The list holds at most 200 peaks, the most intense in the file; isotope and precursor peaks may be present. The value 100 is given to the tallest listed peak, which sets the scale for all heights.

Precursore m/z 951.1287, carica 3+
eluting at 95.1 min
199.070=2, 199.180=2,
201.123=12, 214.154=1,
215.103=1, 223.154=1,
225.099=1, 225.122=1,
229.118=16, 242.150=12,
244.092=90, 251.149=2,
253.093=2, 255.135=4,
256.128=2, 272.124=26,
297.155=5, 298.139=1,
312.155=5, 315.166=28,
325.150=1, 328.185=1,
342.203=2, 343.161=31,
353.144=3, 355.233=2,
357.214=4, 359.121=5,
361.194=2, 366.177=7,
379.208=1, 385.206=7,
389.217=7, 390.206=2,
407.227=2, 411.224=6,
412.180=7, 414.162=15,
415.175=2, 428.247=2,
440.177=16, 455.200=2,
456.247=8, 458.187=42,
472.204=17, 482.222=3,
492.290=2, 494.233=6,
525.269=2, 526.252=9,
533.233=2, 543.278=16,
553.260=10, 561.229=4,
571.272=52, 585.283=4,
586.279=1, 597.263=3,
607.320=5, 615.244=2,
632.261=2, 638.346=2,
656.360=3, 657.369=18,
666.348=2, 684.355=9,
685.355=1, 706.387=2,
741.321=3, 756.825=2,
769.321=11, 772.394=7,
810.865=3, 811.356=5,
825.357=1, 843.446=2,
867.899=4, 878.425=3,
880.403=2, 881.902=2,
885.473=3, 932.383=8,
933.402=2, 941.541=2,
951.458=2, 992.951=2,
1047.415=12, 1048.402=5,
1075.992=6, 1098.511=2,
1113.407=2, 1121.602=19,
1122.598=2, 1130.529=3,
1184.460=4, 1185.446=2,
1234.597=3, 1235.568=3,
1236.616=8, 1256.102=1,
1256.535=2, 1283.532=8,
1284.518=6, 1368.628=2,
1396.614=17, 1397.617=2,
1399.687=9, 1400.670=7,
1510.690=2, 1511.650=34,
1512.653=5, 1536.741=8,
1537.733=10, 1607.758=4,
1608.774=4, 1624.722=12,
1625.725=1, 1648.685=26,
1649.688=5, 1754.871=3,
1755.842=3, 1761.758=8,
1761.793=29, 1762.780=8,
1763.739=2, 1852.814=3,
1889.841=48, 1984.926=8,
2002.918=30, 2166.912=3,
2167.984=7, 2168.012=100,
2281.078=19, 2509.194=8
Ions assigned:
y18	2168.012
b3	244.092
b6	571.272
b5	458.187
b4	343.161
a4	315.166
int GVD	272.124
y9	1121.602
y19	2281.078
y5	657.369
b5-18	440.177
a6	543.278
int DI	229.118
int PSND	414.162
int IQ	242.150
int DI-28	201.123
b6-18	553.260
y12 isotope	1537.733
y11	1399.687
b7	684.355
y21	2509.194
y10	1236.616
y12	1536.741
y6	772.394
int LDH	366.177
int GVDI	385.206
y3-18	389.217
int DHIQ	494.233
y18-17^2+	1075.992
y13 isotope	1608.774
y13	1607.758
int PSNDF	561.229
y7	885.473
a7	656.360
y14	1754.871
int HIQL	492.290
int PSNDFA	632.261
int DH	253.093
y3	407.227
int IQL	355.233
b7-18	666.348
int DII	342.203
int HI	251.149
y9 isotope	1122.598
y3-17	390.206
b4-18	325.150
int HIQ	379.208
int HI-28	223.154
int VDI	328.185
int VD	215.103
int DH-28	225.099
int IQ-28	214.154
b7 isotope	685.355
Possible peptides:
* DAGVDIIPSNDFAHYDHVLDHIQLF	99%
Modifications: none; Error: +1.0 ppm; Organism: Sordaria macrospora; Observed mass: 2850.364 Da

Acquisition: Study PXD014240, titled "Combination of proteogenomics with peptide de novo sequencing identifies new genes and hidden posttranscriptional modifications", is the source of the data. Species sampled: Sordaria macrospora. Recorded for this sample: strain: R19027 (wild type); genotype: wild type; genome: PRJNA391581; material: mycelium; time: 7 days; medium: BMM liquid medium; method: trypsin digestion, pH 8. The digestion used trypsin.